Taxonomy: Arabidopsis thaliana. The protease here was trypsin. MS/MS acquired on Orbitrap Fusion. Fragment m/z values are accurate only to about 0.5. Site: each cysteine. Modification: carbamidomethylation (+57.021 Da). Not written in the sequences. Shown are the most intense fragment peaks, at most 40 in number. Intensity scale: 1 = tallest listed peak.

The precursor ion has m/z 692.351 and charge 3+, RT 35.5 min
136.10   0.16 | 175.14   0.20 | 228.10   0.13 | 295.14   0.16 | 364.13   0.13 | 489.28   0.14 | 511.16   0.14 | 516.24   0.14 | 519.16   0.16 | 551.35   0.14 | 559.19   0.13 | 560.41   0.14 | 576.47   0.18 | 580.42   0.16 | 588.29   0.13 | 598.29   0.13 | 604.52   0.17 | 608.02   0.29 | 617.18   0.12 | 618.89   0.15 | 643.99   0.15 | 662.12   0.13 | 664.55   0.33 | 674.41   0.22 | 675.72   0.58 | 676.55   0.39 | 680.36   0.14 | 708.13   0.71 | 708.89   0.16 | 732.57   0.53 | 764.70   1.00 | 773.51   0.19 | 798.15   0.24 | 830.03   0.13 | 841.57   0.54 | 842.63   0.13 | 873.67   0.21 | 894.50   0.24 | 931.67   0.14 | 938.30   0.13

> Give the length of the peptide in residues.
A total of 19 residues.

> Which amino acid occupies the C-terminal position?
Arginine, written R.

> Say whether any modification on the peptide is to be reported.
Yes, the peptide bears oxidation on M11.

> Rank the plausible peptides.
#1 GNGTSMISLIM(+15.99)PPRDQVSR (0.99)

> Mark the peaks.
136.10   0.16 unassigned | 175.14   0.20 y(1) | 228.10   0.13 unassigned | 295.14   0.16 unassigned | 364.13   0.13 unassigned | 489.28   0.14 y(4) | 511.16   0.14 unassigned | 516.24   0.14 unassigned | 519.16   0.16 unassigned | 551.35   0.14 y(9)^2 | 559.19   0.13 unassigned | 560.41   0.14 unassigned | 576.47   0.18 unassigned | 580.42   0.16 unassigned | 588.29   0.13 unassigned | 598.29   0.13 unassigned | 604.52   0.17 y(5) | 608.02   0.29 y(10)^2 | 617.18   0.12 unassigned | 618.89   0.15 unassigned | 643.99   0.15 unassigned | 662.12   0.13 unassigned | 664.55   0.33 y(11)^2 | 674.41   0.22 unassigned | 675.72   0.58 unassigned | 676.55   0.39 unassigned | 680.36   0.14 unassigned | 708.13   0.71 y(12)^2 | 708.89   0.16 unassigned | 732.57   0.53 unassigned | 764.70   1.00 y(13)^2 | 773.51   0.19 unassigned | 798.15   0.24 unassigned | 830.03   0.13 y(14)^2 | 841.57   0.54 unassigned | 842.63   0.13 unassigned | 873.67   0.21 y(15)^2 | 894.50   0.24 unassigned | 931.67   0.14 unassigned | 938.30   0.13 unassigned